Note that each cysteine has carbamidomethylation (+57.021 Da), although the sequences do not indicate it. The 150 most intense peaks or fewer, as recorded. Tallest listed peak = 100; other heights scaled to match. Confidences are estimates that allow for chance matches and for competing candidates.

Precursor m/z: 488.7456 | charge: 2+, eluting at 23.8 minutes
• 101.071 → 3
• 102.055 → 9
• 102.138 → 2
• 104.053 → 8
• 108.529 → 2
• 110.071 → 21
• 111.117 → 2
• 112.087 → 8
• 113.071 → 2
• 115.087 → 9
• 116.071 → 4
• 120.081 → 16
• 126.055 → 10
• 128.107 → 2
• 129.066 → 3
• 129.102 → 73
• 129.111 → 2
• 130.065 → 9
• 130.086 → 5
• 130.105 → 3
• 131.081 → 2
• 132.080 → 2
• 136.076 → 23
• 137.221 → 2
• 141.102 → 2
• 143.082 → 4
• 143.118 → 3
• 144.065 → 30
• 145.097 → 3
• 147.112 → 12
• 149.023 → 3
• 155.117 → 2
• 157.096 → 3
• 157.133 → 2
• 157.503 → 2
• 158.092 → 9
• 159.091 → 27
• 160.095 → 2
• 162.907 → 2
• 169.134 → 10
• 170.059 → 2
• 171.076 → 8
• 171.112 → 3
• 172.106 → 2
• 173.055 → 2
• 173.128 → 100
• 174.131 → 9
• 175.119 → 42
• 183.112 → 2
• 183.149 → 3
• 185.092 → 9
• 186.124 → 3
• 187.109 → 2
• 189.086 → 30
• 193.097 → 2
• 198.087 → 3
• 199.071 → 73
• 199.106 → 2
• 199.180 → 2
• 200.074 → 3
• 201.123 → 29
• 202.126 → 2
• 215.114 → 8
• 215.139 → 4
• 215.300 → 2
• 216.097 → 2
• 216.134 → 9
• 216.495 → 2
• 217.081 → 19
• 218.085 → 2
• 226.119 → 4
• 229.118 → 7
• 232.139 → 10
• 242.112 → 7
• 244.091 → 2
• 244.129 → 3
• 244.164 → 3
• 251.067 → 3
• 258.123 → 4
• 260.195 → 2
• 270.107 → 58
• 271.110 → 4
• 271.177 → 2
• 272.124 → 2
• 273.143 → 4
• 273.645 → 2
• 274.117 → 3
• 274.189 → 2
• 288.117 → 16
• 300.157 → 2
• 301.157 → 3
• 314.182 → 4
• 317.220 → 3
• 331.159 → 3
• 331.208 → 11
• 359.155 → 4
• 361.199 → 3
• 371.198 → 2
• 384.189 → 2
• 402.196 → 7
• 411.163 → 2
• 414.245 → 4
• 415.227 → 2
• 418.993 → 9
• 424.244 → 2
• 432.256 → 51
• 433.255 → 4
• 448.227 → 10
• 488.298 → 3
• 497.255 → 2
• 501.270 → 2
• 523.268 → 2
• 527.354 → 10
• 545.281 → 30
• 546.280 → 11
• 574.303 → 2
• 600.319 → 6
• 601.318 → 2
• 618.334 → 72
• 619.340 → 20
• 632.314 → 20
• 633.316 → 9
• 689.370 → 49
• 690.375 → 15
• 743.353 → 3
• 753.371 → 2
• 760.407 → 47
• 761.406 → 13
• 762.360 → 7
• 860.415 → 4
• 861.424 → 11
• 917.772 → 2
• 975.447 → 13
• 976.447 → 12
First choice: DTAAWTVGR
Probability: 99%
Mods: none; Calculated mass: 975.4774 Da; Precursor error: -0.8 ppm; Source protein: Importin subunit beta-1 (KPNB1, Q14974); Position in protein: 426-434; Protein's organism: Homo sapiens; Measured neutral mass: 975.477 Da
Matched peaks:
| m/z | ion |
|---|---|
| 175.119 | y1 |
| 232.139 | y2 |
| 331.208 | y3 |
| 432.256 | y4 |
| 618.334 | y5 |
| 689.370 | y6 |
| 760.407 | y7 |
| 217.081 | b2 |
| 288.117 | b3 |
| 359.155 | b4 |
| 158.092 | y1-NH3 |
| 215.114 | y2-NH3 |
| 314.182 | y3-NH3 |
| 414.245 | y4-H2O |
| 415.227 | y4-NH3 |
| 600.319 | y5-H2O |
| 301.157 | y5-NH3(2+) |
| 199.071 | b2-H2O |
| 270.107 | b3-H2O |
| 189.086 | a2 |
| 331.159 | a4 |
| 115.087 | int AA-CO |
| 129.102 | int VG-CO |
| 143.082 | int AA |
| 157.096 | int VG |
| 226.119 | int TAA-H2O |
| 244.129 | int TAA |
| 258.123 | int AW |
| 112.087 | immonium R-NH3 |
| 159.091 | immonium W |
| 160.095 | immonium W isotope |
| 200.074 | b2-H2O isotope |
| 218.085 | b2 isotope |
| 271.110 | b3-H2O isotope |
| 433.255 | y4 isotope |
| 601.318 | y5-H2O isotope |
| 619.340 | y5 isotope |
| 690.375 | y6 isotope |
| 761.406 | y7 isotope |
Likely co-fragmented peptide: SLASKDVESPSWR (3+, m/z 487.92): b2 201.123, y2 361.199, y3 448.227, y4 545.281, y5 632.314, y8 975.447

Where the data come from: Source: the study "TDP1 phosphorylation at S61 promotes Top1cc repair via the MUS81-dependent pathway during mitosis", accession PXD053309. This one is from Homo sapiens. The peptides come from proteins digested with trypsin. The instrument was Q Exactive, and the fragmentation method was HCD.